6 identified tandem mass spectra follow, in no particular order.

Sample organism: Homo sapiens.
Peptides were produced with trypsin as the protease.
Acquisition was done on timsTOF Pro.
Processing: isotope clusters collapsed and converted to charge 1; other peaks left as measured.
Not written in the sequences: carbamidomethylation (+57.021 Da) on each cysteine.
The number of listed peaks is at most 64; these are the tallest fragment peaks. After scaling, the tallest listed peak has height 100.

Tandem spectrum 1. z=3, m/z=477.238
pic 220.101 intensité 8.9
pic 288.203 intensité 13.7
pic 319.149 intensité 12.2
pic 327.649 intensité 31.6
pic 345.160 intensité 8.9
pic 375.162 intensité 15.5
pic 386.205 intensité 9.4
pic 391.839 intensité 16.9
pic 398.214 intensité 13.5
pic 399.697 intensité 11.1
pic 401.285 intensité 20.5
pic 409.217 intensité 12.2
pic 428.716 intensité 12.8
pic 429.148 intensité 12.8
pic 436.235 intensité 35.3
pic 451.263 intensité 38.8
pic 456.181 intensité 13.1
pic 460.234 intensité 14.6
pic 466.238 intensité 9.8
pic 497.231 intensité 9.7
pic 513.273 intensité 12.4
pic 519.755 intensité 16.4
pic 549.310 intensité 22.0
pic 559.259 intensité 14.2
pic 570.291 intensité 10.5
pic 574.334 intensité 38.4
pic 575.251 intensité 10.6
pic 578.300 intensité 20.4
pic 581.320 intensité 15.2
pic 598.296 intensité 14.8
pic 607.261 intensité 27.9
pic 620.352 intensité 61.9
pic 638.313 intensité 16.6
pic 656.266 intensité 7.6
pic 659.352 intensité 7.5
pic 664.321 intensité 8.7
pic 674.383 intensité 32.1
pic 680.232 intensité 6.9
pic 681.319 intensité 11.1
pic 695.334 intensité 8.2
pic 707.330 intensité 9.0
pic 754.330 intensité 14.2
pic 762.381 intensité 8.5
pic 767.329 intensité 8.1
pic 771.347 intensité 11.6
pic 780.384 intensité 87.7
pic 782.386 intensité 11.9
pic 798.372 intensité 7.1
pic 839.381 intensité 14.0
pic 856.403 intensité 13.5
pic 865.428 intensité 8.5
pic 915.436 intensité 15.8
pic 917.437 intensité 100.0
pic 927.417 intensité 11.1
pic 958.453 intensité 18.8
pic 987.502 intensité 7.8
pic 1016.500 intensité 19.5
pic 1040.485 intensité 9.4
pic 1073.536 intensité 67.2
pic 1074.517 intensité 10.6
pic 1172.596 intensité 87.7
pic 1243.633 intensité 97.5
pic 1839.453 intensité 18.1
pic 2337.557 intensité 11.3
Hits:
* GEAVGVHCALGFGR: near certain
Protein: Dual specificity protein phosphatase 23 (DUSP23, Q9BVJ7)
Protein's organism: Homo sapiens
Stretches of unproven order: G1-E2, G11-R14
Fragment annotation: int(CAL) (345.160), y4 (436.235), b6 (513.273), y5 (549.310), y11-NH3++ (578.300), y6 (620.352), y7 (780.384), y8 (917.437), y9 (1016.500), y10 (1073.536), y11 (1172.596), y12 (1243.633)

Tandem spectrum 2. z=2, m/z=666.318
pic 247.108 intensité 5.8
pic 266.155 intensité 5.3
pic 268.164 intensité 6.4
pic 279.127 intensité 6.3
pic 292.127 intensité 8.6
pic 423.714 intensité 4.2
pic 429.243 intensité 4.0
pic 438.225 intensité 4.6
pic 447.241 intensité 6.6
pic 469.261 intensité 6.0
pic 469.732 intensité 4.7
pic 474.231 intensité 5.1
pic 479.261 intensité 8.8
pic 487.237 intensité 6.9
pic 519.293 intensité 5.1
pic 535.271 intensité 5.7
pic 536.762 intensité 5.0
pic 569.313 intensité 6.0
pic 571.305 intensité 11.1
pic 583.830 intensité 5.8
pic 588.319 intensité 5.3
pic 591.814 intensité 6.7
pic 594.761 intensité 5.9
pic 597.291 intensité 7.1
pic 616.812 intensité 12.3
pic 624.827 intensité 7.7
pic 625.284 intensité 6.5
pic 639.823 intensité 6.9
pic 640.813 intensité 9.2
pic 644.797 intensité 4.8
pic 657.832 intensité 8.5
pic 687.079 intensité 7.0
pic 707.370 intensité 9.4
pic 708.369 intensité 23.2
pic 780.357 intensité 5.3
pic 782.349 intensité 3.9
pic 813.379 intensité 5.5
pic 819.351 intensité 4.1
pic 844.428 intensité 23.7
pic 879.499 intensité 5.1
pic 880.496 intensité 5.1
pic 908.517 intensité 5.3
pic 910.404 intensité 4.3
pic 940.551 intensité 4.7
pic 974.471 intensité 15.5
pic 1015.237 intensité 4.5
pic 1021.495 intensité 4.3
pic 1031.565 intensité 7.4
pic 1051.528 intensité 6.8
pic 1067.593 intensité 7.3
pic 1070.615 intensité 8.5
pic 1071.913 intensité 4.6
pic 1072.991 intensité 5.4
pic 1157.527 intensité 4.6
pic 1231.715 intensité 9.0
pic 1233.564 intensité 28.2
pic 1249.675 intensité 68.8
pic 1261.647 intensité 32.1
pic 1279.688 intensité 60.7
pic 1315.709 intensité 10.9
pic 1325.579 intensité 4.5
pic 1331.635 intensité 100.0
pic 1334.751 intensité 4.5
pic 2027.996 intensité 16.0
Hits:
* VCVEHHTFFR: very likely
Stretches of unproven order: V1-C2, H6-T7
Fragment annotation: y3 (469.261), y7++ (487.237), y8++ (536.762), b5 (625.284), y5 (707.370), y6 (844.428), b9 (1157.527), p (1331.635)

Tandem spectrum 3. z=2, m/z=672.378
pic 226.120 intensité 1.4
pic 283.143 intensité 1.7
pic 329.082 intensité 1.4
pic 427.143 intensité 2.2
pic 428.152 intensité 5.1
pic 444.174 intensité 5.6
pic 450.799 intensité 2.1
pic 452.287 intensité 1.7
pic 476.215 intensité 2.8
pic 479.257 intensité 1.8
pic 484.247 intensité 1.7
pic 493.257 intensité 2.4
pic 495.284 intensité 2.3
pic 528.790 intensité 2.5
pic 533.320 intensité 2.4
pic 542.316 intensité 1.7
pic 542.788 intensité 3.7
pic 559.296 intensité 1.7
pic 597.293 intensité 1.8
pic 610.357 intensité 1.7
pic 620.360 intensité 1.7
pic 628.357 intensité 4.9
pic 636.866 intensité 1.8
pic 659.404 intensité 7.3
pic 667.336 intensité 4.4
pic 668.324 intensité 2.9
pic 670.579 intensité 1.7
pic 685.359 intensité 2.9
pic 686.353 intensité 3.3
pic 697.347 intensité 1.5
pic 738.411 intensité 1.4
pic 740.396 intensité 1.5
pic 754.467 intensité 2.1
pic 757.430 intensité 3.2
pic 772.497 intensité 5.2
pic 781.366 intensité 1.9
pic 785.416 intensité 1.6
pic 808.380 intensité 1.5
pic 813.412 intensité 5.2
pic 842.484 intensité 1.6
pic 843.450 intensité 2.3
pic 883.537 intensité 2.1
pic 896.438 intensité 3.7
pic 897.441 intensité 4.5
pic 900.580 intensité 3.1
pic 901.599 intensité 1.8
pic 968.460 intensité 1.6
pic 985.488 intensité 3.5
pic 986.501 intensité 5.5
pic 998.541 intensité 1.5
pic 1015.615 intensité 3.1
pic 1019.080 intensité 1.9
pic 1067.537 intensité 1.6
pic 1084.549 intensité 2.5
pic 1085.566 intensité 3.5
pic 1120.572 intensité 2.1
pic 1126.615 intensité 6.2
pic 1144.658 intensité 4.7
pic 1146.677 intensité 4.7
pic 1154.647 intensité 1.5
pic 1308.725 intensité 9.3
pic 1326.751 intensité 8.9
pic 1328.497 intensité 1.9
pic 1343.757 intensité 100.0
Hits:
* AQEDKLQTAVLK: near certain
Protein: Caldesmon (CALD1, Q05682)
Protein's organism: Homo sapiens
Stretches of unproven order: T8-A9, L11-K12
Fragment annotation: b4-NH3 (427.143), b4 (444.174), y8++ (450.799), b9-H2O++ (484.247), b9++ (493.257), b10++ (542.788), y11-NH3++ (628.357), y11++ (636.866), y6 (659.404), b6-H2O (667.336), b6-NH3 (668.324), b6 (685.359), y7 (772.497), a7 (785.416), b7 (813.412), b8-H2O (896.438), b8-NH3 (897.441), y8 (900.580), b9-NH3 (968.460), b9 (985.488), y9 (1015.615), b10-NH3 (1067.537), b10 (1084.549), y10 (1144.658), p (1343.757)

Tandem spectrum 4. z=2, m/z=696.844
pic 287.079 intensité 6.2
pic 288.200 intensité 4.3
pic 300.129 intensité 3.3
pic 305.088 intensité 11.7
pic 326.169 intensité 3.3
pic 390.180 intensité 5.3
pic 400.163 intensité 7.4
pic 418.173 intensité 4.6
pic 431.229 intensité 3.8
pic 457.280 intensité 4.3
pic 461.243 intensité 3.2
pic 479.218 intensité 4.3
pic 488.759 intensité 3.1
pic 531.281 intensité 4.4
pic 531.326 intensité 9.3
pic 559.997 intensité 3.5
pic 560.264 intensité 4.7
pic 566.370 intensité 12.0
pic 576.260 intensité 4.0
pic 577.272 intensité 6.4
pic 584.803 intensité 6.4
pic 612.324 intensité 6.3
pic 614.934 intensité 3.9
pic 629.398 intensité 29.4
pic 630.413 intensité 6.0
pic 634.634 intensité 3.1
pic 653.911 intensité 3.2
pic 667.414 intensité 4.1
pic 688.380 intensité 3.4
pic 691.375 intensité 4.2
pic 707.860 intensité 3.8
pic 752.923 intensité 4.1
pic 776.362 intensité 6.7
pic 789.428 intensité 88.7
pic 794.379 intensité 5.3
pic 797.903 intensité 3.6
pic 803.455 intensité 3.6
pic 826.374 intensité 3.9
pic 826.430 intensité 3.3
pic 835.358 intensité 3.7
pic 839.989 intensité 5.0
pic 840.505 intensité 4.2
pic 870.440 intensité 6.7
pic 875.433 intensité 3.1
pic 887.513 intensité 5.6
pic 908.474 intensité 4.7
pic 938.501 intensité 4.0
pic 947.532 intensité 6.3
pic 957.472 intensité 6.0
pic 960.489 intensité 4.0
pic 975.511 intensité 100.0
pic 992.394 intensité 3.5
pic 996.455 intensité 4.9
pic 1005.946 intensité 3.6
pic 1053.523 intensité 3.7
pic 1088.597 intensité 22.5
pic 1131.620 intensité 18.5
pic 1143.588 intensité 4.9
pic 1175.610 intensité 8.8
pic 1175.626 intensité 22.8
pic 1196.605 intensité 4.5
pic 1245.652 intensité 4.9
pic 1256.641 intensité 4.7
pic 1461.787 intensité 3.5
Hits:
* GCSLWCVELIR: near certain
Protein: Queuosine 5'-phosphate N-glycosylase/hydrolase (QNG1, Q5T6V5)
Protein's organism: Homo sapiens
Stretches of unproven order: G1-C2, V7-E8, I10-R11
Fragment annotation: b3-H2O (287.079), y2 (288.200), b3 (305.088), a4 (390.180), b4-H2O (400.163), b4 (418.173), y5 (629.398), y6 (789.428), y7 (975.511), b8 (992.394), y8 (1088.597), y9 (1175.626)

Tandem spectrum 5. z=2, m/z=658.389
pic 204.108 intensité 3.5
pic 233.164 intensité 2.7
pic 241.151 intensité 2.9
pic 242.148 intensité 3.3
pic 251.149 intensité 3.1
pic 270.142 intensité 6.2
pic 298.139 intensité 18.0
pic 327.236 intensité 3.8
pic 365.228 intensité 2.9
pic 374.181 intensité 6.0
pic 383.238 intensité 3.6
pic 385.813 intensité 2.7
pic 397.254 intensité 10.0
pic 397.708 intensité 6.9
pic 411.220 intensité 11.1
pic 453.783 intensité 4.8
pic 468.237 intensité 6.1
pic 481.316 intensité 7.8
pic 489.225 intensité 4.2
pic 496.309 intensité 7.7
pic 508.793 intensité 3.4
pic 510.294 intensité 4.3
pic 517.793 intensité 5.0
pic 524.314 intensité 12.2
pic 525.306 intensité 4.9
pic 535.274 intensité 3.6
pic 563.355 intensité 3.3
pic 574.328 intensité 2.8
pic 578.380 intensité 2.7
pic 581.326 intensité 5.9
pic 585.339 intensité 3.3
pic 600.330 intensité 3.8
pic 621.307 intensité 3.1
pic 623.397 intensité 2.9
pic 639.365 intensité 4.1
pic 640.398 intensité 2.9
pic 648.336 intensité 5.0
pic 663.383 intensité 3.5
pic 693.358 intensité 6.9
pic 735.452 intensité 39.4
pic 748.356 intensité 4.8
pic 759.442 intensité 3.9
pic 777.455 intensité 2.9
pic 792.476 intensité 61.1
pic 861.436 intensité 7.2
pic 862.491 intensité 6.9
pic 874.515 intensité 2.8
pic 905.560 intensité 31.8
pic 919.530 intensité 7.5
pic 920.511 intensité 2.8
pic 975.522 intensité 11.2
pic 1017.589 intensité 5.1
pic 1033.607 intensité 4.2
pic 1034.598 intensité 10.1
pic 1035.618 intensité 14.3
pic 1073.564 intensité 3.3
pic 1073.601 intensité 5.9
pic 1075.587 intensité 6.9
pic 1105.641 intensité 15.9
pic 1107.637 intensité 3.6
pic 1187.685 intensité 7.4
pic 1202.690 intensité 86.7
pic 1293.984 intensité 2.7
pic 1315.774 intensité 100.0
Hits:
* LPAELGPQLLHK: near certain
Protein: COMM domain-containing protein 8 (COMMD8, Q9NX08)
Protein's organism: Homo sapiens
Stretches of unproven order: P7-L9, L10-H11
Fragment annotation: int(QL) (242.148), int(LH) (251.149), int(PAE) (298.139), y3 (397.254), b4 (411.220), y9-H2O++ (508.793), b5 (524.314), b6 (581.326), b11++ (585.339), y6 (735.452), y7 (792.476), y8 (905.560), b9 (919.530), y9-NH3 (1017.589), y9 (1034.598), y10 (1105.641), y11 (1202.690), p (1315.774)

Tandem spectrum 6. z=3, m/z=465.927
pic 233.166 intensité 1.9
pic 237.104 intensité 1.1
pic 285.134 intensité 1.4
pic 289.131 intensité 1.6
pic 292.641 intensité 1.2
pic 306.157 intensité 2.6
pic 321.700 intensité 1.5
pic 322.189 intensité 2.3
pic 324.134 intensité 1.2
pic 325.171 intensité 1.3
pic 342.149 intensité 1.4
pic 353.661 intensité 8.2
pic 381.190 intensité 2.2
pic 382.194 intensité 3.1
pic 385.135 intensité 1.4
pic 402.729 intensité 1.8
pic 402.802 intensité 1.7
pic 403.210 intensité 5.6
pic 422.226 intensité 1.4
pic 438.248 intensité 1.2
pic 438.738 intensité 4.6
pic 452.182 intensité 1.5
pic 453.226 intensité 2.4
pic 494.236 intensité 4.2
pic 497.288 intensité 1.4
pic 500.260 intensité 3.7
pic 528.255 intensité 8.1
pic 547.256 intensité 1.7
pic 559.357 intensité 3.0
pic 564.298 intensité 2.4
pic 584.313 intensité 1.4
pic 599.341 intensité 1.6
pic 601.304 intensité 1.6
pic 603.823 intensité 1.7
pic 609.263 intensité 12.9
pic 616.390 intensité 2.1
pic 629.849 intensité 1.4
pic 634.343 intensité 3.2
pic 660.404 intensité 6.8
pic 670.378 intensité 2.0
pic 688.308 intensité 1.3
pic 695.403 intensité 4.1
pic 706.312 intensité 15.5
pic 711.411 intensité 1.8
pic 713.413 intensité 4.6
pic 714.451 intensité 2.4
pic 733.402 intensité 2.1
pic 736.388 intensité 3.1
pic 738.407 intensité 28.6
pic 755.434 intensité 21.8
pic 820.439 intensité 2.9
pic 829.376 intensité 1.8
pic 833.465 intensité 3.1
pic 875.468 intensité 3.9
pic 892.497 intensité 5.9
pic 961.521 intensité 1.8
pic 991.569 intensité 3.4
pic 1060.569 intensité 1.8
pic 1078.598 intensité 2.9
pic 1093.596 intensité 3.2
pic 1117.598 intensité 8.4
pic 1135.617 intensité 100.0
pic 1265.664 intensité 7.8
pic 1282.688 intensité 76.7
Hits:
* IFGSVHPVRPMR: near certain
Protein: Pentraxin-related protein PTX3 (PTX3, P26022)
Protein's organism: Homo sapiens
Stretches of unproven order: V8-R9, M11-R12
Fragment annotation: a2 (233.166), y2-NH3 (289.131), y2 (306.157), int(GSVH) (381.190), y3 (403.210), b9++ (497.288), b7 (738.407), y6 (755.434), y7-NH3 (875.468), y7 (892.497), y8 (991.569), y9-H2O (1060.569), y9 (1078.598), y10-H2O (1117.598), y10 (1135.617), y11-NH3 (1265.664), y11 (1282.688)